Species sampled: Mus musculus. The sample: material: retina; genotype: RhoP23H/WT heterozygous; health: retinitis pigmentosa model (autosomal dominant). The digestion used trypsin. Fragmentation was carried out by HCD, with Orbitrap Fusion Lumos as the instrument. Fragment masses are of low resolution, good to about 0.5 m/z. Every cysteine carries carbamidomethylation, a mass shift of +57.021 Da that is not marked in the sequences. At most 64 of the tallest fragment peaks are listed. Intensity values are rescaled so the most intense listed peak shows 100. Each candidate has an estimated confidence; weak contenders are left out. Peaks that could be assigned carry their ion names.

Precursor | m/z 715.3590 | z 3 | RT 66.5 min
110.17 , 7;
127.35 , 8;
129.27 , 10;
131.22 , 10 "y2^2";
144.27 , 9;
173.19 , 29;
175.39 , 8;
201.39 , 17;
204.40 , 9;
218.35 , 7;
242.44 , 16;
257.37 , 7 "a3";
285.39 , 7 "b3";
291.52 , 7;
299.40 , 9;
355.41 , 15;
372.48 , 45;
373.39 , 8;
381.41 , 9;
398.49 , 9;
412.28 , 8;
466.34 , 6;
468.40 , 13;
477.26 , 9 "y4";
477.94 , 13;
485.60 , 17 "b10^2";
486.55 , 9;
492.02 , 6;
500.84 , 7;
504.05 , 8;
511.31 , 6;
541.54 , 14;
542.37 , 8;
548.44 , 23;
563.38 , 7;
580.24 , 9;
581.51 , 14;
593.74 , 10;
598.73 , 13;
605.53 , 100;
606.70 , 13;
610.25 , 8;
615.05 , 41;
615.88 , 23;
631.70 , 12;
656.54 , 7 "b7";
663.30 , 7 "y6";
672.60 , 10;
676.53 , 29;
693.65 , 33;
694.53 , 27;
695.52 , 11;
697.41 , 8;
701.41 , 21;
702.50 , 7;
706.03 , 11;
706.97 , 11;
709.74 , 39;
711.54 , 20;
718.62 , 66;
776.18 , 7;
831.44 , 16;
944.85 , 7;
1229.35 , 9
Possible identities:
1. VGKVGTNAQNAGPSAESVSENK (uncertain, 60%)
2. other (uncertain, 40%)
Measured neutral mass: 2143.055 Da